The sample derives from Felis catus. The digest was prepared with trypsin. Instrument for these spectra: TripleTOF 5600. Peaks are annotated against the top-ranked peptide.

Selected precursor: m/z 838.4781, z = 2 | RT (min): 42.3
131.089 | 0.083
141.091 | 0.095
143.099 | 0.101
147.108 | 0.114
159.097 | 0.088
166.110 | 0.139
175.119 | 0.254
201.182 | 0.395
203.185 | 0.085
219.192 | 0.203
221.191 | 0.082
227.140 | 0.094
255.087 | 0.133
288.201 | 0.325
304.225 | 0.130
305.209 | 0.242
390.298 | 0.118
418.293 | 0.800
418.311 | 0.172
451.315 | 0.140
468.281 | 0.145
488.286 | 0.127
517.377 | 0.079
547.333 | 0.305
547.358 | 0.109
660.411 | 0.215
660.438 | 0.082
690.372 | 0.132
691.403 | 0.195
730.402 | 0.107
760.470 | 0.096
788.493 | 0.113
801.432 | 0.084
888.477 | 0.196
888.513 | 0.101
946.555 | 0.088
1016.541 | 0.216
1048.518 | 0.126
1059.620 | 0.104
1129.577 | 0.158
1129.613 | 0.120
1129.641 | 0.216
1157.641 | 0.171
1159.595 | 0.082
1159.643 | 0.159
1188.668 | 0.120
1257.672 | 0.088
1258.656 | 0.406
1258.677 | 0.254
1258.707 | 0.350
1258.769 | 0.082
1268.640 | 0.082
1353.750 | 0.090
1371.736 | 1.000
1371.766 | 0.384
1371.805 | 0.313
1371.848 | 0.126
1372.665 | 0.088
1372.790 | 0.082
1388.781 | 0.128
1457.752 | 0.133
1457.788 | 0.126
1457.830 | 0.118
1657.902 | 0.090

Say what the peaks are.
- 1371.736: b10-17
- 418.293: b1
- 1258.656: y11
- 288.201: y2
- 547.333: b2
- 175.119: y1
- 305.209: cleaved tag
- 1016.541: y9
- 660.411: b3
- 888.477: y8
- 1388.781: b10
- 488.286: y4
- 1129.613: y10
- 1188.668: b8
- 390.298: a1
- 788.493: b4
- 730.402: y6
- 1059.620: b7
- 946.555: b6
- 801.432: y7

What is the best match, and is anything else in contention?
(+304.21)-LELQSALEAEIR
How sure: confident, 99%

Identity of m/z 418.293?
The m/z 418.293 peak is b1, meaning the first residue (L), charge 1+.

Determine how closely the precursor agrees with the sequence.
The m/z calculates to 838.4802, so the error is -2.5 ppm.

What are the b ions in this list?
b1, b2, b3, b4, b6, b7, b8 and b10.